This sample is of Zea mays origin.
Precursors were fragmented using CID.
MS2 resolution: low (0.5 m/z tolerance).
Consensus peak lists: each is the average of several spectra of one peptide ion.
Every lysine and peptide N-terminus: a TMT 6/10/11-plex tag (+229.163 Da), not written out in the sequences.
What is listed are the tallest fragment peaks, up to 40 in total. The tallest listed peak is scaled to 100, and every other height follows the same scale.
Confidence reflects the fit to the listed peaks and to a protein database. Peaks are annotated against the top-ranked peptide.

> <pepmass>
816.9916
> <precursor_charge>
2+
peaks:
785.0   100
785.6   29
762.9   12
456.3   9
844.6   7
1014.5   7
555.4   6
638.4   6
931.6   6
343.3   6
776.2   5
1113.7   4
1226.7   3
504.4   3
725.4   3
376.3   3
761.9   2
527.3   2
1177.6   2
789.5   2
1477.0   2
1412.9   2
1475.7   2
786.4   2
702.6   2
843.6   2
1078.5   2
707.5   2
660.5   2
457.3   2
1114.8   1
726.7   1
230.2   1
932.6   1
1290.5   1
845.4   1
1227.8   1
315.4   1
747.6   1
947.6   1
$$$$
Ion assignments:
- y1+, 376.3
- y2+, 504.4
- y4+, 660.5
- y6+, 844.6
- y7+, 931.6
- y9+, 1177.6
- b1+, 343.3
- b2+, 456.3
- b3+, 555.4
- b5+, 789.5
- a3+, 527.3
- b2+ iso1, 457.3
- y6+ iso1, 845.4
- y7+ iso1, 932.6
Sequence: LIVM[Oxidation]SPSGVQK (prob. 0.99)
Modifications: oxidation on M4
Chemical formula: C67[13C]8H131N15[15N]2O20S
Intensity explained: 21%
Cleavages seen: 8 of 10